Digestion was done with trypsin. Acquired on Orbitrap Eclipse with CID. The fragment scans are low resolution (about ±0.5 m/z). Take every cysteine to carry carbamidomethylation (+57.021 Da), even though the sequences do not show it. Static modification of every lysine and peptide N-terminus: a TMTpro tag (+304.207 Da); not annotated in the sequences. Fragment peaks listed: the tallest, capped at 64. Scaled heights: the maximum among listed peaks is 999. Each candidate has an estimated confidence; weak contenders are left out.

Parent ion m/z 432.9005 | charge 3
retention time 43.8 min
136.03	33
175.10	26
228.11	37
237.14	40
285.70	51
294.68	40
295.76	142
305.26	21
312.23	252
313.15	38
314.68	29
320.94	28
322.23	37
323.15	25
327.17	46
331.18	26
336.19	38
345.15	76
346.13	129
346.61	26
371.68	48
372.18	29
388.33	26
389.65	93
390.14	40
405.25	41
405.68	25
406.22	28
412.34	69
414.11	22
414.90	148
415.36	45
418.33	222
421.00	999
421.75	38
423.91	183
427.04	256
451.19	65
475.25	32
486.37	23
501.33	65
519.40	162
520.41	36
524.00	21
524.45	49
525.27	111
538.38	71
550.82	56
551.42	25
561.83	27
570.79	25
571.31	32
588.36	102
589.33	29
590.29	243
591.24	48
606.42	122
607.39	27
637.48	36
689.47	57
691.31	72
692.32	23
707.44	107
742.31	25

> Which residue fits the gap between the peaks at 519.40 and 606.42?
That is a gap of 87.02, so it matches serine (S) (residue mass 87.03).

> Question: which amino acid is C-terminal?
R (arginine).

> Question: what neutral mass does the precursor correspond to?
The m/z less the proton mass (1.00728), all multiplied by 3, is 1295.680 Da.

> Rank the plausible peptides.
LTSTYDHR
Confidence: 0.99

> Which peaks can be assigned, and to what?
136.03  Y immonium
175.10  y1
295.76  y4^2
312.23  y2
346.13  y5^2
389.65  y6^2
418.33  b1
501.33  b2-H2O
519.40  b2
520.41  b2 iso1
561.83  b7^2
588.36  b3-H2O
589.33  b3-H2O iso1
590.29  y4
591.24  y4 iso1
606.42  b3
607.39  b3 iso1
691.31  y5
692.32  y5 iso1
707.44  b4

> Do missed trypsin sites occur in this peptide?
Missed cleavages: none.

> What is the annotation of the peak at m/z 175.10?
What appears at m/z 175.10 is y1, namely the last residue (R), charge 1+.

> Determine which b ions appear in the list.
b1, b2, b3, b4 and b7.